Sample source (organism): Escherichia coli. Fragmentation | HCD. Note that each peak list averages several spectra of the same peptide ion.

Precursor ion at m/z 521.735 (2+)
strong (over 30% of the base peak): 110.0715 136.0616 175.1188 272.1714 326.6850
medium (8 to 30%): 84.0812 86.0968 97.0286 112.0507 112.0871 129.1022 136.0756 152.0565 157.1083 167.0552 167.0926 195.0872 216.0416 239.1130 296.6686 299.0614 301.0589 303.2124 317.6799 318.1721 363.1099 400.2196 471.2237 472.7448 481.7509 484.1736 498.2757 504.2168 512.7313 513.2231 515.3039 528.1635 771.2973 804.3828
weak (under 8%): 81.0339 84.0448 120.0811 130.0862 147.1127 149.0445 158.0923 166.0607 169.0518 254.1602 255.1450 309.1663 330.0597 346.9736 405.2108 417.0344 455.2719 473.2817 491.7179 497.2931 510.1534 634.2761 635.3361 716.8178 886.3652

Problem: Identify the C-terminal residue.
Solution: Arginine (R)

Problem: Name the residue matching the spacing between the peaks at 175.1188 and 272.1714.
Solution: The interval measures 97.0526 and matches proline (P), residue mass 97.0528.

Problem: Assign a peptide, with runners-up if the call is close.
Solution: Y(+79.97)FHSRPR
Confidence: secure, 99%

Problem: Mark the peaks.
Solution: 326.6850 [y5++] | 110.0715 [imm H] | 272.1714 [y2] | 175.1188 [y1] | 515.3039 [y4] | 400.2196 [y6++] | 528.1635 [b3] | 318.1721 [y5-NH3++] | 513.2231 [precursor-NH3++] | 112.0871 [imm R-NH3] | 317.6799 [y5-H2O++] | 512.7313 [precursor-H2O++] | 498.2757 [y4-NH3] | 216.0416 [a1] | 472.7448 [precursor-H3PO4++] | 363.1099 [a2] | 771.2973 [b5] | 136.0756 [imm Y] | 157.1083 [y1-H2O] | 510.1534 [b3-H2O] | 254.1602 [y2-H2O] | 635.3361 [y5-NH3] | 497.2931 [y4-H2O] | 120.0811 [imm F] | 255.1450 [y2-NH3] | 158.0923 [y1-NH3]

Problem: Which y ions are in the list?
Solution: y1, y2, y4, y5 and y6.

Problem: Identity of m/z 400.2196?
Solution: m/z 400.2196 is due to y6++, that is, the last 6 residues (FHSRPR), charge 2+.